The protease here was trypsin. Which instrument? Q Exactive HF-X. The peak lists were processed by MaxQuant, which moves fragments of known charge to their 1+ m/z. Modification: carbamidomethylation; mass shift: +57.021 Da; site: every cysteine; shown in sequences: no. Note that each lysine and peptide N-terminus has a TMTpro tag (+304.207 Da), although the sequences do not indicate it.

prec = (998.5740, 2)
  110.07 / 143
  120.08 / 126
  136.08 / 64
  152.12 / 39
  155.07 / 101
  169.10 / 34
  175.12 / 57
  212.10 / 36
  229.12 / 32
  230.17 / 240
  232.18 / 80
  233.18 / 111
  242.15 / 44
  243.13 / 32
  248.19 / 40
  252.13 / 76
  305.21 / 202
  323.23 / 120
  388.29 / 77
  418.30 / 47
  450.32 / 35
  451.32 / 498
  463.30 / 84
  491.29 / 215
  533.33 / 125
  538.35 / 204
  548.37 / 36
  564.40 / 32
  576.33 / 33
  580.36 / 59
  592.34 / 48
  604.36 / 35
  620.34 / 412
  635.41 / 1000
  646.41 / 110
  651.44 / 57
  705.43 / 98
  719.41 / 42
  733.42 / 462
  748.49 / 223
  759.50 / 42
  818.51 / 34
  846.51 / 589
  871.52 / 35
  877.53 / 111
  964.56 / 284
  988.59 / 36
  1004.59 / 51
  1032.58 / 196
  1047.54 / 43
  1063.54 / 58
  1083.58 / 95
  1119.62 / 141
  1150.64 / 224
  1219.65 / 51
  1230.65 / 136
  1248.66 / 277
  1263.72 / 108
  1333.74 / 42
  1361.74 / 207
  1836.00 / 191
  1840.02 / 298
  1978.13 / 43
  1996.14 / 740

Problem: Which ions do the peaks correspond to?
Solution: 451.32 is y_1, 538.35 is y_2, 635.41 is y_3, 748.49 is y_4, 877.53 is y_5, 964.56 is y_6, 1150.64 is y_7, 1263.72 is y_8, 491.29 is b_1, 620.34 is b_2, 733.42 is b_3, 846.51 is b_4, 1032.58 is b_5, 1119.62 is b_6, 1248.66 is b_7, 1361.74 is b_8, 1230.65 is b_7-H2O, 463.30 is a_1, 592.34 is a_2, 705.43 is a_3, 818.51 is a_4, 1004.59 is a_5, 1333.74 is a_8, 1996.14 is p, 243.13 is int EI, 305.21 is tag ion

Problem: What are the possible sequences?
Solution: WEILWSELPSK
Match probability: 99%

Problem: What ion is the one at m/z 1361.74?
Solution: The peak at m/z 1361.74 is b_8: the first 8 residues (WEILWSEL), charge 1+.

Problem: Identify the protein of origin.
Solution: F-box/LRR-repeat protein 4 (FBXL4, A0A9F2QAL1), residues 171 to 181.

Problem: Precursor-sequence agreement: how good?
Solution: With a calculated m/z of 998.5736, the error comes to +0.4 ppm.

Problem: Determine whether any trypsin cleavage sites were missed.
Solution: The peptide contains none.